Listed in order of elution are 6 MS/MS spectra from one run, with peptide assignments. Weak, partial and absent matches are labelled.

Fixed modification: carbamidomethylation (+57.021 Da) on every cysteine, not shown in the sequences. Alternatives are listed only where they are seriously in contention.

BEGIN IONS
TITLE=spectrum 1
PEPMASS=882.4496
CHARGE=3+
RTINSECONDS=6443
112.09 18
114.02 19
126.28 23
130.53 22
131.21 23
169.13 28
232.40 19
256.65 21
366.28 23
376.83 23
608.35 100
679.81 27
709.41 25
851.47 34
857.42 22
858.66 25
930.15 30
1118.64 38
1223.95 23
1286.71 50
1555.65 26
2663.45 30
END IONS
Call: TGAGASPPSSSGTTQAPAPVAAATPPAPAR isolated at M+1 [60%]
Fragment assignments: imm R-NH3 at 112.09, y6+ at 608.35, y7+ at 709.41, y9+ at 851.47, y12+ at 1118.64, y14+ at 1286.71

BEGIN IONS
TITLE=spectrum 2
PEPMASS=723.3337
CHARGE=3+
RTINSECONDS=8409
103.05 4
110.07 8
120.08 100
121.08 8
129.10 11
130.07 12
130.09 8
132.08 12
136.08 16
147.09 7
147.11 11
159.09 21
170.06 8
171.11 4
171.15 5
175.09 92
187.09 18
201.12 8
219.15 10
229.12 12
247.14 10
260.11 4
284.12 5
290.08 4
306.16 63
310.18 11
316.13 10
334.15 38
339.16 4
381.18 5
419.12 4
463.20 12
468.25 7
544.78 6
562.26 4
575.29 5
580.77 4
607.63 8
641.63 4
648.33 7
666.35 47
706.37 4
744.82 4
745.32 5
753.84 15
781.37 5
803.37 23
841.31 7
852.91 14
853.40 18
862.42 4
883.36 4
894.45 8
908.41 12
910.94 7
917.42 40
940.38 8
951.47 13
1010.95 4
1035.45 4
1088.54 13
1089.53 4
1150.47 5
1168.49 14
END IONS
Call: FWEVVCEEHGIDPTGTYK isolated at M+1 [99%]
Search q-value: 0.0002
Fragment assignments: imm H at 110.07, imm F at 120.08, y1-H2O+ at 129.10, y1-NH3+ at 130.09, imm Y at 136.08, y1+ at 147.11, imm W at 159.09, GI internal at 171.11, EV-CO internal at 201.12, EV internal at 229.12, VC internal at 260.11, CE internal at 290.08, a2+ at 306.16, y2+ at 310.18, WE internal at 316.13, b2+ at 334.15, CEE internal at 419.12, b3+ at 463.20, y4+ at 468.25, y10++ at 544.78, b4+ at 562.26, y6-H2O+ at 648.33, y6+ at 666.35, y13-H2O++ at 744.82, y13-NH3++ at 745.32, y13++ at 753.84, y7+ at 781.37, y14++ at 803.37, y15++ at 852.91, y15++ isotope at 853.40, y8+ at 894.45, y16-H2O++ at 908.41, y16++ at 917.42, y9+ at 951.47, b17++ at 1010.95, y10+ at 1088.54

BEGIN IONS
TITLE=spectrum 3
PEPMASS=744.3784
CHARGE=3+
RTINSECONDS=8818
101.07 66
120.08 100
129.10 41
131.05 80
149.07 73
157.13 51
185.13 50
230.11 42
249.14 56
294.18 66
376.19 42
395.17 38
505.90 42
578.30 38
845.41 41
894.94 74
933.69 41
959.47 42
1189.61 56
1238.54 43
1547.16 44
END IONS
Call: LAQEVSGDQLGDEFKGYVFK isolated at M+1 [90%]
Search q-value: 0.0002
Fragment assignments: imm Q at 101.07, imm F at 120.08, y1-H2O+ at 129.10, a2+ at 157.13, b2+ at 185.13, y2+ at 294.18, y15++ at 845.41, y16++ at 894.94, y17++ at 959.47

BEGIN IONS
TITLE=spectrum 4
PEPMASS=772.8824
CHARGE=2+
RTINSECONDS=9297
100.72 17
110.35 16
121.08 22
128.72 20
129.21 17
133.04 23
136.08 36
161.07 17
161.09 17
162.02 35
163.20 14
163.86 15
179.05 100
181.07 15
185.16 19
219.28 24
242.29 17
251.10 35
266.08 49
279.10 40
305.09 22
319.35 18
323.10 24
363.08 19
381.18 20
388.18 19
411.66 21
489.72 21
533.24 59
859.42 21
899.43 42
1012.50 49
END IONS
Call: DLSLVHSM[Oxidation]IPLGSC [75%]
Fragment assignments: imm C(cam) at 133.04, y1+ at 179.05, y2+ at 266.08, y3-H2O+ at 305.09, y3+ at 323.10, y5+ at 533.24, b8+ at 899.43, b9+ at 1012.50

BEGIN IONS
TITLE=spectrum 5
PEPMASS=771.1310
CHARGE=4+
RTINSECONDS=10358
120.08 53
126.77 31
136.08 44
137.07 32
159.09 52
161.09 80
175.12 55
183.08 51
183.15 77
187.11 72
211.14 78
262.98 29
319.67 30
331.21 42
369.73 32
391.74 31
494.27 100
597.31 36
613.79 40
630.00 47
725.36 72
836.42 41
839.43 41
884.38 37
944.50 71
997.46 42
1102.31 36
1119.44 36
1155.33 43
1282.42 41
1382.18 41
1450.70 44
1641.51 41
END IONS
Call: YASICQDNGLAPIVEPEILLDGDHGIDR isolated at M+1 [50%]; or YASICQDN[Deamidated]GLAPIVEPEILLDGDHGIDR [40%]
The 1 Da shift has two readings: isotope or deamidation.
Fragment assignments for the leading candidate: imm Y at 136.08, y1+ at 175.12, y5+ at 597.31, y17+++ at 630.00, y13++ at 725.36, y15++ at 839.43, y8+ at 884.38, y17++ at 944.50, y9+ at 997.46, y27-NH3++ at 1450.70

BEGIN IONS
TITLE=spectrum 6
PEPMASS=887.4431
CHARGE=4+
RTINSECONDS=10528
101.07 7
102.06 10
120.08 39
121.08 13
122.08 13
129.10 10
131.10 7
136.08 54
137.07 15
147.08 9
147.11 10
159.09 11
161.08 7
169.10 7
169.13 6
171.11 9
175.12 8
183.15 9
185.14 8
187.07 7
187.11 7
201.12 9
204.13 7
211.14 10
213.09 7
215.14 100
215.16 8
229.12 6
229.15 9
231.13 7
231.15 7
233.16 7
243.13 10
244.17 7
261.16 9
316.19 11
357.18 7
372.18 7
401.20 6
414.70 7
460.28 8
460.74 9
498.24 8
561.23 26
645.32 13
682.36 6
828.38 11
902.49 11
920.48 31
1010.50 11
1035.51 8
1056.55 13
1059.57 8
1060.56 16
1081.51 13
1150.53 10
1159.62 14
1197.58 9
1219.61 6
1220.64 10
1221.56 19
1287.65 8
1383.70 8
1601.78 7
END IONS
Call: VAGGPLGEITDPIYPGGSFDPLGLADDPDTFAELK isolated at M+2 [90%]
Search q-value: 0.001
Fragment assignments: imm E at 102.06, imm F at 120.08, y1-H2O+ at 129.10, imm Y at 136.08, y1+ at 147.11, b2+ at 171.11, GLAD internal at 357.18, GEIT internal at 401.20, y4+ at 460.28, y8++ at 460.74, PGGSFD internal at 561.23, y8+ at 920.48, b11+ at 1010.50, y9+ at 1035.51, y21++ at 1081.51, y10+ at 1150.53, y23++ at 1219.61, b13+ at 1220.64, y11+ at 1221.56, b14+ at 1383.70, y15+ at 1601.78

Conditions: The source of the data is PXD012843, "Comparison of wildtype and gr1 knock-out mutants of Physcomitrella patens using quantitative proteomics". Sample from Physcomitrium patens. Sample conditions: material: protonema; treatment: high light; time: 1 h; mixed genotypes: wild type background (plastid roGFP2 sensor line) and gr1 knockout. Cleaved with trypsin. Fragmentation was carried out by HCD, with Q Exactive as the instrument.